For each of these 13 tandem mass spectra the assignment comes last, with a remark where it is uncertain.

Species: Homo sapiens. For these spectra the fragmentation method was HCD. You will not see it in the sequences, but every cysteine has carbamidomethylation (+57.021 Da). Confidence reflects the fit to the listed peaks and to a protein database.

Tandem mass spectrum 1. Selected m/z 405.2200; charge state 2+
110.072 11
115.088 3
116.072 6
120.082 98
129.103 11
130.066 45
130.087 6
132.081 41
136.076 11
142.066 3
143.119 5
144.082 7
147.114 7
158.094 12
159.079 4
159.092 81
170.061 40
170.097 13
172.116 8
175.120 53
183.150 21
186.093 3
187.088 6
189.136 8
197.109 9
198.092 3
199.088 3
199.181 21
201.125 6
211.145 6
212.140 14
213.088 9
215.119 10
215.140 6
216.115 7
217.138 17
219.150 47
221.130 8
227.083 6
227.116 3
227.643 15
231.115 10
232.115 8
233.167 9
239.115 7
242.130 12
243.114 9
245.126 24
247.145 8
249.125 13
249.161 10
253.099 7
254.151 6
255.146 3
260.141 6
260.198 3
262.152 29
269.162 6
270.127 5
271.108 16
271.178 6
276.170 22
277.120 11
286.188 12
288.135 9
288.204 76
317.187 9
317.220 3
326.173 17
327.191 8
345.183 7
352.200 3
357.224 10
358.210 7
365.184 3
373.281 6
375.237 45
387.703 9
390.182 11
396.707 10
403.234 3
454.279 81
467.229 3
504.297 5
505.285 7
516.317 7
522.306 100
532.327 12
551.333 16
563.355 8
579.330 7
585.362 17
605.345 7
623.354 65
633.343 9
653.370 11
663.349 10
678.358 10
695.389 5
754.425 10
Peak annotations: immonium F 120.082 | y1-NH3 158.094 | immonium W 159.092 | y1 175.120 | y2-NH3 245.126 | a2 260.141 | y2 262.152 | b2-H2O 270.127 | b2 288.135 | y3-H2O 357.224 | y3-NH3 358.210 | y3 375.237 | p-NH3²⁺ 396.707 | y4-H2O 504.297 | y4-NH3 505.285 | y4 522.306 | y5-H2O 605.345 | y5 623.354
Top candidate: WTFLSR
Certainty: secure
Close rivals: none found

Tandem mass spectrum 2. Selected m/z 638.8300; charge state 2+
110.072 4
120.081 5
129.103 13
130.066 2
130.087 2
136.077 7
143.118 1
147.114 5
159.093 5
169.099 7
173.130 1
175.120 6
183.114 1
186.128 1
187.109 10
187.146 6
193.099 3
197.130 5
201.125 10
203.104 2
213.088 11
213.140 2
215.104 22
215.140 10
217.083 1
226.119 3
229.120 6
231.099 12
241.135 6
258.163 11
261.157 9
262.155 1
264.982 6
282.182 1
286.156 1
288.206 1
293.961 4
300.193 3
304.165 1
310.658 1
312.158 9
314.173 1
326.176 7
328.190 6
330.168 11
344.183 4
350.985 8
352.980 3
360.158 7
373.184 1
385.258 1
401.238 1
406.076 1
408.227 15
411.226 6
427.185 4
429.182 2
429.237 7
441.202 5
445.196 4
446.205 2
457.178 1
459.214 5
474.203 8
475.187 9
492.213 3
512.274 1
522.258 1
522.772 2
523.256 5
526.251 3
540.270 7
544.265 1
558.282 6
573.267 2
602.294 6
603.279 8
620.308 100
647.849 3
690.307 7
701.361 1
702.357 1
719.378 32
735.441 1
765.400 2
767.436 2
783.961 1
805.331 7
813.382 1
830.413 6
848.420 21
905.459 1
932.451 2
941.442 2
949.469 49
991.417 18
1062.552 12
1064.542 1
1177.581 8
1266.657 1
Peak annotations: immonium F 120.081 | y1-H2O 129.103 | y1-NH3 130.087 | y1 147.114 | a2 187.109 | internal IT-CO 187.146 | internal VP 197.130 | internal DI-CO 201.125 | internal TE-CO 203.104 | internal PD 213.088 | b2 215.104 | internal IT 215.140 | internal DI 229.120 | internal TE 231.099 | y2 261.157 | a3 300.193 | y5²⁺ 310.658 | internal VPD 312.158 | internal EVP 326.176 | b3 328.190 | internal DIT 330.168 | internal ITE 344.183 | internal PDF 360.158 | y3 408.227 | b4-H2O 411.226 | b4 429.237 | internal EVPD 441.202 | internal DITE 459.214 | internal PDFN 474.203 | y9-H2O²⁺ 522.772 | y4 523.256 | b5-H2O 540.270 | b5 558.282 | y5-H2O 602.294 | y5-NH3 603.279 | y5 620.308 | y6-H2O 701.361 | y6-NH3 702.357 | y6 719.378 | y7-H2O 830.413 | y7 848.420 | y8-NH3 932.451 | y8 949.469 | y9 1062.552 | y10 1177.581
Top candidate: VDITEVPDFNK
Certainty: secure
Close rivals: none found

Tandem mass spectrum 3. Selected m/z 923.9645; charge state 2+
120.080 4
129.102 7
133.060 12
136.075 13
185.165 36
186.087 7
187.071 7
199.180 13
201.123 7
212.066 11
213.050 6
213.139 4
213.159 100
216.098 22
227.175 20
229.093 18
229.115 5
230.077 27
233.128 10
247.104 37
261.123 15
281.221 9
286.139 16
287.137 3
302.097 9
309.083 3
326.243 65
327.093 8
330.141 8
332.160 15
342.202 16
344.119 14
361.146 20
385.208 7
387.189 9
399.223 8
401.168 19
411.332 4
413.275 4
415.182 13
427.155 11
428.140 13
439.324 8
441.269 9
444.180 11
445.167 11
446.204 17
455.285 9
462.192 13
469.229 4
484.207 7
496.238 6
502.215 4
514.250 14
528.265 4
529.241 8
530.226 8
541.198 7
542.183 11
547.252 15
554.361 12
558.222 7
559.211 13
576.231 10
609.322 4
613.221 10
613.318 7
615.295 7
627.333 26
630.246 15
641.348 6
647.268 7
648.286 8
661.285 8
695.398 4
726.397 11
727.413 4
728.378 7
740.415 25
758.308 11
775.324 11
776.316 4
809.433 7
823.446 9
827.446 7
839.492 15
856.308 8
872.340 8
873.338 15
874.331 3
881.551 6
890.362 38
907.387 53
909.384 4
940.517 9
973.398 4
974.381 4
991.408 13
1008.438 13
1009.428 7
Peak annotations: y1 133.060 | immonium Y 136.075 | a2 185.165 | internal AN 186.087 | internal GE 187.071 | internal LL-CO 199.180 | internal VT 201.123 | b2 213.159 | internal NT 216.098 | internal LL 227.175 | y2-H2O 229.093 | internal LD 229.115 | y2-NH3 230.077 | internal PY-CO 233.128 | y2 247.104 | internal PY 261.123 | internal LDG 286.139 | internal DGE 302.097 | b3 326.243 | internal NTN 330.141 | internal PYA 332.160 | internal LLD 342.202 | y3-NH3 344.119 | y3 361.146 | internal GEVT 387.189 | internal LLDG 399.223 | internal DGEV 401.168 | a4 411.332 | internal LDGE 415.182 | b4 439.324 | y4-H2O 444.180 | y4-NH3 445.167 | internal PYAN 446.204 | internal LLLD 455.285 | y4 462.192 | internal PYANT 547.252 | b5 554.361 | y5-H2O 558.222 | y5-NH3 559.211 | y5 576.231 | y6-NH3 630.246 | y6 647.268 | b7 740.415 | b8 839.492 | y8-NH3 890.362 | y8 907.387 | b9 940.517 | y9-NH3 991.408 | y9 1008.438
Top candidate: VLLLDGEVTPYANTNNN
Certainty: secure
Close rivals: none found

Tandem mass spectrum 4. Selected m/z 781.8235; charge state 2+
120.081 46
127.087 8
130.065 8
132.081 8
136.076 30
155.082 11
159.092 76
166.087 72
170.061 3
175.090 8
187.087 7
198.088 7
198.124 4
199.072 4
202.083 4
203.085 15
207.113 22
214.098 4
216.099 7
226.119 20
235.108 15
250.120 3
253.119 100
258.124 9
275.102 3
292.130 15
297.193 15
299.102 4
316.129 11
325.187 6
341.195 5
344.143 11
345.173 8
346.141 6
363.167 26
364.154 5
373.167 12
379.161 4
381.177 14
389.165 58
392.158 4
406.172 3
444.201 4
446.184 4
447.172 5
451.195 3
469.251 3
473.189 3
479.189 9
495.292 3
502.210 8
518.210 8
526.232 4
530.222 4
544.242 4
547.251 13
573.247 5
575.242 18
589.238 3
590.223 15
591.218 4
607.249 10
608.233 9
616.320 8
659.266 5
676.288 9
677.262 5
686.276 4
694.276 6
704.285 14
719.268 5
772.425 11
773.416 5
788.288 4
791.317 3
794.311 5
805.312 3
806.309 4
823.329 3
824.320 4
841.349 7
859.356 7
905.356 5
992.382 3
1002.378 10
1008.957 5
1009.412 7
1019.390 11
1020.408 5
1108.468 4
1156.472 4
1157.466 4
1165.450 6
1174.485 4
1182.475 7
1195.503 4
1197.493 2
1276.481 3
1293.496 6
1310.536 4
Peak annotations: immonium F 120.081 | immonium Y 136.076 | immonium W 159.092 | y1 166.087 | a2 175.090 | internal QS-H2O 198.088 | internal SN 202.083 | b2 203.085 | internal QS 216.099 | y2-H2O 235.108 | y2 253.119 | internal AW 258.124 | internal YQ 292.130 | internal WE 316.129 | internal WW-CO 345.173 | y3-H2O 363.167 | y3-NH3 364.154 | internal WW 373.167 | internal YQS 379.161 | y3 381.177 | b3 389.165 | internal NNY 392.158 | internal NYQ 406.172 | internal AWW 444.201 | internal SNNY 479.189 | internal WWE 502.210 | y4-H2O 526.232 | y4 544.242 | a4 547.251 | internal AWWE 573.247 | b4 575.242 | internal WWES 589.238 | a5 676.288 | b5-H2O 686.276 | b5 704.285 | b6 791.317 | y7-H2O 841.349 | y7 859.356 | b7 905.356 | b8-NH3 1002.378 | b8 1019.390 | y9-H2O 1156.472 | y9-NH3 1157.466 | b9-NH3 1165.450 | y9 1174.485 | b9 1182.475 | b10-NH3 1293.496 | b10 1310.536
Top candidate: MAWWESNNYQSF
Certainty: secure
Close rivals: none found

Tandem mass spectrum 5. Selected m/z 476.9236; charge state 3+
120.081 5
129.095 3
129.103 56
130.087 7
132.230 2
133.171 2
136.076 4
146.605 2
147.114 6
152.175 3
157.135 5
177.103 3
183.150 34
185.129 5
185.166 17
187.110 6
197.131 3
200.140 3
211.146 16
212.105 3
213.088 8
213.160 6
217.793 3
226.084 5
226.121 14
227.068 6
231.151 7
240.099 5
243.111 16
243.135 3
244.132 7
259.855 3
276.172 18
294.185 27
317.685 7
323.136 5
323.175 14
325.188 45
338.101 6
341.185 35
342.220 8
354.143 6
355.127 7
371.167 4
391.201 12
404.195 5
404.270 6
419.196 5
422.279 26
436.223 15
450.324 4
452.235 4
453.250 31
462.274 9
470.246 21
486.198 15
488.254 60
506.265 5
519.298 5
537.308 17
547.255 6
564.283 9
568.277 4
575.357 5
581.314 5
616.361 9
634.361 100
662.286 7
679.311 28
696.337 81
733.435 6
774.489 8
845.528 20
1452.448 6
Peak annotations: immonium F 120.081 | y1-H2O 129.103 | y1-NH3 130.087 | y1 147.114 | a2 183.150 | internal VP 197.131 | b2 211.146 | internal PD 213.088 | internal NQ 243.111 | internal DK 244.132 | y2-H2O 276.172 | y2 294.185 | y5²⁺ 317.685 | b3 325.188 | internal PDK 341.185 | internal DKF 391.201 | y3-H2O 404.270 | y3 422.279 | b4-NH3 436.223 | b4 453.250 | internal NQQD 486.198 | internal PDKF 488.254 | y4-H2O 519.298 | y4 537.308 | b5-NH3 564.283 | b5 581.314 | y5 634.361 | b6-NH3 679.311 | b6 696.337 | y6 733.435
Top candidate: PLNQQDVPDKFK
Certainty: secure
Close rivals: none found

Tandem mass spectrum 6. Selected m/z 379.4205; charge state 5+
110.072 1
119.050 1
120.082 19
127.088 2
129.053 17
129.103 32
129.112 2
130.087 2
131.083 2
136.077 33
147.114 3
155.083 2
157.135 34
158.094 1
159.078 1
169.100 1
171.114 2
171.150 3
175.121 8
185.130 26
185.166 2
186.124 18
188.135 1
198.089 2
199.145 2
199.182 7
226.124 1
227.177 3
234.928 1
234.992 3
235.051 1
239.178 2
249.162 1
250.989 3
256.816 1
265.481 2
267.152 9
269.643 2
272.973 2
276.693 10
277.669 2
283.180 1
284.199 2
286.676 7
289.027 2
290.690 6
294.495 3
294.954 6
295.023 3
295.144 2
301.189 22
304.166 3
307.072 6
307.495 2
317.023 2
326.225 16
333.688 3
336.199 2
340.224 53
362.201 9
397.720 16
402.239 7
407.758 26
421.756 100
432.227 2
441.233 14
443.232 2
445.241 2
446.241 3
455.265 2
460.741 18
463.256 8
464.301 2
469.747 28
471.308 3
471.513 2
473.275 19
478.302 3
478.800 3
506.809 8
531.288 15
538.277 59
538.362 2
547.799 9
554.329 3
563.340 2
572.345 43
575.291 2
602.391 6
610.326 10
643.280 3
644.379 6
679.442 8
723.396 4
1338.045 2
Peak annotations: immonium H 110.072 | a1 129.112 | internal SA-CO 131.083 | immonium Y 136.077 | y1-NH3 158.094 | internal SA 159.078 | internal PA 169.100 | internal AV 171.114 | internal VV-CO 171.150 | y1 175.121 | internal GK 186.124 | internal VV 199.145 | y7³⁺ 265.481 | y4²⁺ 269.643 | internal GKP 283.180 | b5²⁺ 290.690 | y8³⁺ 294.495 | y2 304.166 | y5²⁺ 333.688 | b6²⁺ 340.224 | y6²⁺ 362.201 | y7²⁺ 397.720 | b7²⁺ 421.756 | y8-H2O²⁺ 432.227 | y8²⁺ 441.233 | y9-H2O²⁺ 460.741 | y9²⁺ 469.747 | b8²⁺ 478.302 | b8²⁺ iso1 478.800 | b9²⁺ 506.809 | y4 538.277 | b5-NH3 563.340 | b6 679.442 | y6 723.396
Top candidate: RRPAVVYIGSAGKPHER
Certainty: secure
Close rivals: none found

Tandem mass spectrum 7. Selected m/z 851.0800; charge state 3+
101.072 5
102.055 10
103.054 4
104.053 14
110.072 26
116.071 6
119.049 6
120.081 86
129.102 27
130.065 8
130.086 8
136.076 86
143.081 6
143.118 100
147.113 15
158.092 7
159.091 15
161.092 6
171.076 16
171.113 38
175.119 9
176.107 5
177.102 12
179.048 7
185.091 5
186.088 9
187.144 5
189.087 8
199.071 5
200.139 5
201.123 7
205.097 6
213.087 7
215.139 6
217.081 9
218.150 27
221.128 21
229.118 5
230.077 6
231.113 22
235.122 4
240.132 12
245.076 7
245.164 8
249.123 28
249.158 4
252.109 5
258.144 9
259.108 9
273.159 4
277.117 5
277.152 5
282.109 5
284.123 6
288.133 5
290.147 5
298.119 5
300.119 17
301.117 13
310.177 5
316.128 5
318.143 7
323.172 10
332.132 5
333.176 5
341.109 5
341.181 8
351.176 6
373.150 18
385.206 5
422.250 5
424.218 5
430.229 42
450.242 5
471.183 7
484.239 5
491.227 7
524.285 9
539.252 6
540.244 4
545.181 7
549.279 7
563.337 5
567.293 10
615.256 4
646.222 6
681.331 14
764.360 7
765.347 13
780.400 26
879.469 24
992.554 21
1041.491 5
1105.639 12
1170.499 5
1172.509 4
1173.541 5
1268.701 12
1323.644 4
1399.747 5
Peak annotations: immonium E 102.055 | immonium M 104.053 | immonium H 110.072 | immonium F 120.081 | y1-H2O 129.102 | y1-NH3 130.086 | immonium Y 136.076 | a2 143.118 | y1 147.113 | internal NA-CO 158.092 | internal ST-CO 161.092 | internal ST-H2O 171.076 | b2 171.113 | internal PD-CO 185.091 | internal NA 186.088 | internal ST 189.087 | internal TD-H2O 199.071 | y2-H2O 200.139 | y2-NH3 201.123 | internal PD 213.087 | internal TD 217.081 | y2 218.150 | internal TF-CO 221.128 | internal DN 230.077 | internal TF-H2O 231.113 | b3-H2O 240.132 | internal DE 245.076 | internal TF 249.123 | internal NH 252.109 | b3 258.144 | internal PDA 284.123 | internal DNA 301.117 | y3 333.176 | b4-H2O 341.181 | internal VNH 351.176 | y4 430.229 | y5-H2O 549.279 | y5 567.293 | y6 681.331 | y7 780.400 | y8 879.469 | y9 992.554 | y10 1105.639 | y11 1268.701 | y12 1399.747
Top candidate: GISTFTDEDNAMYLLVVNHPDAK as its M+1 isotope
Certainty: probable
Close rivals: none found

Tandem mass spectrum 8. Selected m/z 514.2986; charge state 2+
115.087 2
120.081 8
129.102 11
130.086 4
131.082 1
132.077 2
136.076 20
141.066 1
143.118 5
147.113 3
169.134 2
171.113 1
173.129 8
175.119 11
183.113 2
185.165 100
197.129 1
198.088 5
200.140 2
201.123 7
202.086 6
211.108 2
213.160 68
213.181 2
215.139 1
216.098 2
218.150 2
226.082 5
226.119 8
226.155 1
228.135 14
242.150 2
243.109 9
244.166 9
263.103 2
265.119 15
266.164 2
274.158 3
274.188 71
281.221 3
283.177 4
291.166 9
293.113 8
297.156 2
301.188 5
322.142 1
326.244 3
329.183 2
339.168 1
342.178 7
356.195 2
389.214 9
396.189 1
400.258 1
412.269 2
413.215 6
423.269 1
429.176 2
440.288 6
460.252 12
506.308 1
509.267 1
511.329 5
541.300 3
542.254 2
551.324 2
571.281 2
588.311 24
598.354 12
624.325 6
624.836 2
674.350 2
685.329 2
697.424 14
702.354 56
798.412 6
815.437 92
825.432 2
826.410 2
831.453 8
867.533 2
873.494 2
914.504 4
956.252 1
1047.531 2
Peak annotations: y1 175.119 | a2 185.165 | internal IN-CO 200.140 | b2 213.160 | internal IN 228.135 | internal NQ 243.109 | y2 274.188 | b3 326.244 | internal INQ 356.195 | y3 389.214 | internal NQAD 429.176 | b4 440.288 | y4 460.252 | b5-NH3 551.324 | y5-NH3 571.281 | y5 588.311 | y6-NH3 685.329 | y6 702.354 | y7-NH3 798.412 | y7 815.437 | y8 914.504
Top candidate: LVINQADVR
Certainty: secure
Close rivals: none found

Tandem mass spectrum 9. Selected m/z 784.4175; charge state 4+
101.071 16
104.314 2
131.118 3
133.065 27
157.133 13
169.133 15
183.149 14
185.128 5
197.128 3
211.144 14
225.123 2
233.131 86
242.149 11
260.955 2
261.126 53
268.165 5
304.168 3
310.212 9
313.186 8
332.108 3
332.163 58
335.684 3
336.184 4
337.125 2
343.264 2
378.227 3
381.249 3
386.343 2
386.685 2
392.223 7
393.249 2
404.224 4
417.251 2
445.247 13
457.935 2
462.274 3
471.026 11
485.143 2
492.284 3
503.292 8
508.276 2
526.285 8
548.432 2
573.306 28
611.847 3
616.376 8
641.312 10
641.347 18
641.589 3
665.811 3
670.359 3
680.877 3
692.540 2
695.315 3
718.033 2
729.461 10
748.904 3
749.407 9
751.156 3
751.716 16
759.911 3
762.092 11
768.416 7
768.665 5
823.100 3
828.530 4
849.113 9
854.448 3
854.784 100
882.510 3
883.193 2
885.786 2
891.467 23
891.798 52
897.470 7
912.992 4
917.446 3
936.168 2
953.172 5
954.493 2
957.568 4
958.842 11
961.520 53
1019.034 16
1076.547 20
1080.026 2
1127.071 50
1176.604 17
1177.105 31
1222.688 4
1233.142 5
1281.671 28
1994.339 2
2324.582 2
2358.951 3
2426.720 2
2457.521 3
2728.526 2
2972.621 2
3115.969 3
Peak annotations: immonium Q 101.071 | internal IA-CO 157.133 | internal PL-CO 183.149 | internal IA 185.128 | b2-CH4SO 197.128 | internal PL 211.144 | a2 233.131 | internal LQ 242.149 | b2 261.126 | b3-CH4SO 268.165 | a3 304.168 | internal PLV 310.212 | internal ALQ 313.186 | internal TDD 332.108 | b3 332.163 | b4-CH4SO 381.249 | y3 404.224 | a4 417.251 | b4 445.247 | y4 503.292 | internal PLVTD 526.285 | b5 573.306 | y10²⁺ 611.847 | y5 616.376 | internal PLVTDD 641.312 | y16³⁺ 641.347 | b6 670.359 | y18³⁺ 718.033 | y6 729.461 | y12²⁺ 748.904 | y19³⁺ 751.716 | p-CH4SO⁴⁺ 768.416 | p-CH4SO⁴⁺ iso1 768.665 | y7 828.530 | y22³⁺ 854.784 | b8 882.510 | y23³⁺ 897.470 | y15²⁺ 912.992 | y8 957.568 | y25³⁺ 958.842 | y16²⁺ 961.520 | y17²⁺ 1019.034 | y18²⁺ 1076.547 | y19²⁺ 1127.071 | y20²⁺ 1176.604 | y20²⁺ iso1 1177.105 | y10 1222.688 | y21²⁺ 1233.142 | y22²⁺ 1281.671
Top candidate: M(+15.99)IALQPLVTDDPTQVHHHQEVILVQTR
Certainty: secure
Close rivals: none found

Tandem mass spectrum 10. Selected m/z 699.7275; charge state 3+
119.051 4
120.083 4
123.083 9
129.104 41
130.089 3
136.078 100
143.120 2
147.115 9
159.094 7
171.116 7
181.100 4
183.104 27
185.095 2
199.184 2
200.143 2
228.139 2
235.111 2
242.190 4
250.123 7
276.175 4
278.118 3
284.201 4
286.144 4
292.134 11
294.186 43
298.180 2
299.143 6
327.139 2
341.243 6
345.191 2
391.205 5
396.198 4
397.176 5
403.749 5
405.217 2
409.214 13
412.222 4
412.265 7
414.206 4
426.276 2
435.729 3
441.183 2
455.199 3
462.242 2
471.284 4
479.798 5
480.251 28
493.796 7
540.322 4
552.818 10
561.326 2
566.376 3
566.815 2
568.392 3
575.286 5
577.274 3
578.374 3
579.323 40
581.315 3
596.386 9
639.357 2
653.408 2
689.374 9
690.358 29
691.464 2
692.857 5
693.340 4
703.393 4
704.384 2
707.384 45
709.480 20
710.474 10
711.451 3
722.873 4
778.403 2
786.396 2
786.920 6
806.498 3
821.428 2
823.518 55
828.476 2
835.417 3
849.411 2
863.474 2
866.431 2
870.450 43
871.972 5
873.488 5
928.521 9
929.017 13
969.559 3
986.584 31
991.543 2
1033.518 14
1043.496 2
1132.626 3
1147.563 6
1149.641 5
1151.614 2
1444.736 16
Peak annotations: immonium F 120.083 | y1-H2O 129.104 | y1-NH3 130.089 | immonium Y 136.078 | internal LG-CO 143.120 | y1 147.115 | internal LG 171.116 | internal PS 185.095 | internal IN-CO 200.143 | internal IN 228.139 | b2 242.190 | internal NY-CO 250.123 | y2-H2O 276.175 | internal NY 278.118 | internal LGI 284.201 | internal VAD 286.144 | internal YQ 292.134 | y2 294.186 | internal PSI 298.180 | internal YY-CO 299.143 | internal YY 327.139 | y6-H2O²⁺ 345.191 | y3-H2O 391.205 | y3 409.214 | internal QVAD 414.206 | internal IKPS 426.276 | y7²⁺ 435.729 | internal NYY 441.183 | internal YYQ 455.199 | y4-H2O 462.242 | y4 480.251 | y5 579.323 | y6-H2O 689.374 | y6-NH3 690.358 | y6 707.384 | y12²⁺ 722.873 | y13-NH3²⁺ 778.403 | y13²⁺ 786.920 | y7 870.450 | y15²⁺ 871.972 | y16²⁺ 928.521 | y16²⁺ iso1 929.017 | y8 1033.518 | y9 1147.563 | y12 1444.736
Top candidate: LKLGIKPSINYYQVADFK
Certainty: secure
Close rivals: none found

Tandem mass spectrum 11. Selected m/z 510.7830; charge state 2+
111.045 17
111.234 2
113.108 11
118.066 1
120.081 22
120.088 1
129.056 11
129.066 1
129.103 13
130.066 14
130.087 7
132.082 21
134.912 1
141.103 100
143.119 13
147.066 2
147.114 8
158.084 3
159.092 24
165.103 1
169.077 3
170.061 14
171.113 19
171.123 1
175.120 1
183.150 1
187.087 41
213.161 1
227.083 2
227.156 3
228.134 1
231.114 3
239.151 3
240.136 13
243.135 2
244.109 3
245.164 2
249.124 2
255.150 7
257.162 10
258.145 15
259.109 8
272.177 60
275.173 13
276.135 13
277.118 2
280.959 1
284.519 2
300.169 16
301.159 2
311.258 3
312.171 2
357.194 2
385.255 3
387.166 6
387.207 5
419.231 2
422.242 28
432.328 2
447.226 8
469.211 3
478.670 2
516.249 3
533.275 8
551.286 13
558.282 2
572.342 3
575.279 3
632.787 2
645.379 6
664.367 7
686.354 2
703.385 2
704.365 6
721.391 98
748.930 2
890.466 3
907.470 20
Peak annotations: immonium F 120.081 | y1-H2O 129.103 | y1-NH3 130.087 | internal GL-CO 143.119 | y1 147.114 | immonium W 159.092 | internal GL 171.113 | internal LE 243.135 | internal WG 244.109 | internal EF-CO 249.124 | y2-H2O 257.162 | y2-NH3 258.145 | internal EF-H2O 259.109 | a2 272.177 | y2 275.173 | internal FQ 276.135 | internal EF 277.118 | b2 300.169 | b3 357.194 | y3 422.242 | internal GLEF 447.226 | y4-H2O 533.275 | y4 551.286 | y5 664.367 | y6-H2O 703.385 | y6-NH3 704.365 | y6 721.391 | y7 907.470
Top candidate: LWGLEFQK
Certainty: secure
Close rivals: none found

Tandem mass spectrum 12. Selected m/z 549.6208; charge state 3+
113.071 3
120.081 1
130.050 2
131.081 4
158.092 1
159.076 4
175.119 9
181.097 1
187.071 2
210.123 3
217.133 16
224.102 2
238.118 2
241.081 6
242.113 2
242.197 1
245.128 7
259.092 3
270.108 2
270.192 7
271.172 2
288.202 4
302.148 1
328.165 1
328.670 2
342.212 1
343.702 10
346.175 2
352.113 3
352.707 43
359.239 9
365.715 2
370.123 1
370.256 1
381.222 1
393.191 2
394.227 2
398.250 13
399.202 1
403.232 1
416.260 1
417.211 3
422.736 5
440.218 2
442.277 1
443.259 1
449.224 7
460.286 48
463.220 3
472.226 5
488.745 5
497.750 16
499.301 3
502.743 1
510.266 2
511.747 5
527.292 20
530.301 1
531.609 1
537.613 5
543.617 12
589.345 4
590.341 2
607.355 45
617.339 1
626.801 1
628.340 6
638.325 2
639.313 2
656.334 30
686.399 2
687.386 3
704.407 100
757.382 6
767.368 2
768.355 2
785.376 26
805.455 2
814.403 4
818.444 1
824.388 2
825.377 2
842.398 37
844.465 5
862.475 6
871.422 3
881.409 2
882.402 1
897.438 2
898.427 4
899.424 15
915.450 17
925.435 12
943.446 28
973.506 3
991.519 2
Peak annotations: immonium F 120.081 | internal GT-CO 131.081 | y1-NH3 158.092 | internal GT 159.076 | y1 175.119 | internal EG 187.071 | internal PF-CO 217.133 | internal EE-H2O 241.081 | a2 242.197 | internal PF 245.128 | internal EE 259.092 | b2 270.192 | y2 288.202 | internal TPF-H2O 328.165 | b5²⁺ 328.670 | y3-NH3 342.212 | y6-H2O²⁺ 343.702 | internal TPF 346.175 | y6²⁺ 352.707 | y3 359.239 | a3 370.256 | b3-NH3 381.222 | b6²⁺ 393.191 | y7-H2O²⁺ 394.227 | b3 398.250 | y7²⁺ 403.232 | internal PFTA 417.211 | y8-H2O²⁺ 422.736 | y4-H2O 442.277 | y4-NH3 443.259 | y4 460.286 | b8-H2O²⁺ 463.220 | b8²⁺ 472.226 | a4 499.301 | b4-NH3 510.266 | b9-H2O²⁺ 511.747 | b4 527.292 | p-H2O³⁺ 543.617 | y5-H2O 589.345 | y5 607.355 | a5 628.340 | b5-H2O 638.325 | b5-NH3 639.313 | b5 656.334 | y6-H2O 686.399 | y6-NH3 687.386 | y6 704.407 | a6 757.382 | b6-H2O 767.368 | b6-NH3 768.355 | b6 785.376 | y7 805.455 | a7 814.403 | b7-H2O 824.388 | b7-NH3 825.377 | b7 842.398 | y8-H2O 844.465 | y8 862.475 | a8 915.450 | b8-H2O 925.435 | b8 943.446 | y9-H2O 973.506 | y9 991.519
Top candidate: RLQEEEGTPFTAIR
Certainty: secure
Close rivals: none found

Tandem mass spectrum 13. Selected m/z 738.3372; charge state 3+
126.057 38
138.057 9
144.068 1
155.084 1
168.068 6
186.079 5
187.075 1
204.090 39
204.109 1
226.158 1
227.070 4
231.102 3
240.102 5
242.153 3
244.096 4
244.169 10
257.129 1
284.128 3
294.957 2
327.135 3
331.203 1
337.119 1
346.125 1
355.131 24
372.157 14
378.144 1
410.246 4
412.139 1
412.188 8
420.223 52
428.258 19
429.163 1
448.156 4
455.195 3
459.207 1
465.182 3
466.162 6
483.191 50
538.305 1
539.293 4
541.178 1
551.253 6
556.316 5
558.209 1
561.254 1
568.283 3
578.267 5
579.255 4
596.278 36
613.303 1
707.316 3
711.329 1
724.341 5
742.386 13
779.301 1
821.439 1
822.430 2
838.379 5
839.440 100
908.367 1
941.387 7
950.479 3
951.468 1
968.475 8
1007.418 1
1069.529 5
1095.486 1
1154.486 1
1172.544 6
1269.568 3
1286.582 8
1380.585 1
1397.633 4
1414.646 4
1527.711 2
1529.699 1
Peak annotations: y2-H2O 226.158 | y2 244.169 | internal EPG 284.128 | y3 331.203 | internal QDQ 372.157 | y4-H2O 410.246 | internal PGEQ 412.188 | y8²⁺ 420.223 | y4 428.258 | y5-H2O 538.305 | y5-NH3 539.293 | y5 556.316 | internal PGEQPS 596.278 | y7 742.386 | y8 839.440 | y9-H2O 950.479 | y9 968.475 | y10 1069.529 | b13 1527.711
Top candidate: KQDQQLQNCTEPGEQPSPK as its M+1 isotope
Certainty: uncertain
Close rivals: KQDQQLQN(+0.98)CTEPGEQPSPK - outside chance; KQDQQLQ(+0.98)NCTEPGEQPSPK - outside chance; KQ(+0.98)DQQLQNCTEPGEQPSPK - outside chance